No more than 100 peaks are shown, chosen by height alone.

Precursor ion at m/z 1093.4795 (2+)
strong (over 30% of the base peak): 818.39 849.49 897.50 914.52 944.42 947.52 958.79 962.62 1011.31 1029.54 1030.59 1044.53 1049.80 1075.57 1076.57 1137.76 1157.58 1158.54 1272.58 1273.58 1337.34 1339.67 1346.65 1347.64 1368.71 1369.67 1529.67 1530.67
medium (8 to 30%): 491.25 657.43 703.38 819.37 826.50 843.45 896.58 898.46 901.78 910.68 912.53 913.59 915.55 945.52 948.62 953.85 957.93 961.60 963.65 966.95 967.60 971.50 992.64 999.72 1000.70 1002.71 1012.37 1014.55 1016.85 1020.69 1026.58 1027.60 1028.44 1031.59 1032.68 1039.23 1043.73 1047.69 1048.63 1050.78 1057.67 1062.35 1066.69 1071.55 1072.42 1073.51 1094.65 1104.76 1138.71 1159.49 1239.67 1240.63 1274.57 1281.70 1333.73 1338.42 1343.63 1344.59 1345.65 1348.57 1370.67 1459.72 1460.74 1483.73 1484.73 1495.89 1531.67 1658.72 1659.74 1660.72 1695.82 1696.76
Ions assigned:
1272.58,y11
1029.54,b10
1157.58,y10
1368.71,b13
818.39,y7
897.50,b9-NH3
1273.58,y11 M+1
1158.54,y10 M+1
1030.59,b10 M+1
1369.67,b13 M+1
914.52,b9
947.52,y8
1529.67,y13
1530.67,y13 M+1
819.37,y7 M+1
898.46,b9-NH3 M+1
1343.63,y12
1239.67,b12
1344.59,y12 M+1
1658.72,y14
1659.74,y14 M+1
1483.73,b14
703.38,y6
491.25,y4
826.50,b8-NH3
1484.73,b14 M+1
915.55,b9 M+1
1696.76,b16 M+1
948.62,y8 M+1
1695.82,b16
1240.63,b12 M+1
896.58,b9-H2O
843.45,b8
657.43,b7
Suggested sequence: GNVGTVEWADPIEDPDPEVM(ox) - high
Modifications: oxidation on M20
Elemental formula: C94H140N22O36S
Explained intensity: 43%
Cleavages seen: 9 of 19
From protein: Heterogeneous nuclear ribonucleoprotein Q (SYNCRIP, O60506)
Residues: 315-334
Protein's organism: Homo sapiens
Precursor neutral mass: 2184.944 Da

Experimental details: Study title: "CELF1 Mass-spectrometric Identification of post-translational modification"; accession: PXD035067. Origin (species): Homo sapiens. Sample details: strain: MCF-10A; material: cells, GFP-CELF1 immunoprecipitate gel band; genotype: overexpression of GFP-tagged wild-type CELF1; extract: chymotrypsin digest. Enzyme: chymotrypsin. How were the spectra acquired? On Orbitrap Fusion Lumos, using CID. Fragments were measured at unit resolution, so match them within 0.5 m/z.